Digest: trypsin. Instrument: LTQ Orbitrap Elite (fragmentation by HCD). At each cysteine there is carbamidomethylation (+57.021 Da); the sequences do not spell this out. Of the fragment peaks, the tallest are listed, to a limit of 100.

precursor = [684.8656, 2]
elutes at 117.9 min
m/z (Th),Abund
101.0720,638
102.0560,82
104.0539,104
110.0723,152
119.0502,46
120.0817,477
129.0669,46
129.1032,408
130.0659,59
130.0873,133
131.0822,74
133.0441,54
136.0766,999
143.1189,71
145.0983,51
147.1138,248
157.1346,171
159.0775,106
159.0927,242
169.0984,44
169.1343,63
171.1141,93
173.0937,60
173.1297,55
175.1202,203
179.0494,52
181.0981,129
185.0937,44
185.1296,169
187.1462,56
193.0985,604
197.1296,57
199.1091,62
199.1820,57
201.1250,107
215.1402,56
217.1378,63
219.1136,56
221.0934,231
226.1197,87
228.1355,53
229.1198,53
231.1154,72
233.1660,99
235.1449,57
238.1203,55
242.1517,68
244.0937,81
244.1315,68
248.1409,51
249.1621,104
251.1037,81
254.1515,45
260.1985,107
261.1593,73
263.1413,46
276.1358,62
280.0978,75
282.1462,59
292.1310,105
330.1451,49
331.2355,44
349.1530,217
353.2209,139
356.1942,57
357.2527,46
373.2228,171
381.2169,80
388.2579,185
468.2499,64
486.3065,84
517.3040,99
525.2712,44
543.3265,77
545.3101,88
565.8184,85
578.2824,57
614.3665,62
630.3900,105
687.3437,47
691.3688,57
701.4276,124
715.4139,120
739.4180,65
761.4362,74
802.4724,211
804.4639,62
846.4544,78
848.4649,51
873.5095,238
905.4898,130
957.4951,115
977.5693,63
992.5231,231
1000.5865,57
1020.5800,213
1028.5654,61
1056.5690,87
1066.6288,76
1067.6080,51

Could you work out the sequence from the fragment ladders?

The precursor, m/z 684.8656 with charge state 2+, has neutral mass 1367.717 Da.

Stepping through the y ions from the C-terminus, beginning from water plus a proton (19.018):
y1 147.1138: +128.0960 = K
y2 260.1985: +113.0847 = L/I
y3 331.2355: +71.0370 = A
y4 388.2579: +57.0224 = G
y5 517.3040: +129.0461 = E
y6 630.3900: +113.0860 = L/I
y7 701.4276: +71.0376 = A
y8 802.4724: +101.0448 = T
y9 873.5095: +71.0371 = A
y10 1020.5800: +147.0705 = F
Whole peptide (MH+) minus the last y ion: 348.14 = a gap that this step does not resolve

The b ions, taken from the N-terminus, build up from a proton (1.007):
b2 221.0934: +220.0861 = possibly G + Y (order not shown)
b3 349.1530: +128.0596 = Q

The steps fix <gap 220.0861>QFATALEGALK, where a mass stands for residues that they leave open. Read L as L or I.

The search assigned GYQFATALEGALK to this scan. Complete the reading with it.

220.0861: GY, 220.085 by calculation
Peptide mass: 1367.709 Da (calculated).

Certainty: 99%
What each peak is:
mz,ion
136.08,imm. Y
101.07,imm. Q
193.10,a2
120.08,imm. F
129.10,y1-H2O
147.11,y1
873.51,y9
221.09,b2
349.15,b3
1020.58,y10
802.47,y8
388.26,y4
130.09,y1-NH3
701.43,y7
260.20,y2
630.39,y6
517.30,y5
226.12,internal-ATA-H2O
565.82,y11-H2O++
102.06,imm. E
242.15,internal-GAL
244.13,internal-ATA
331.24,y3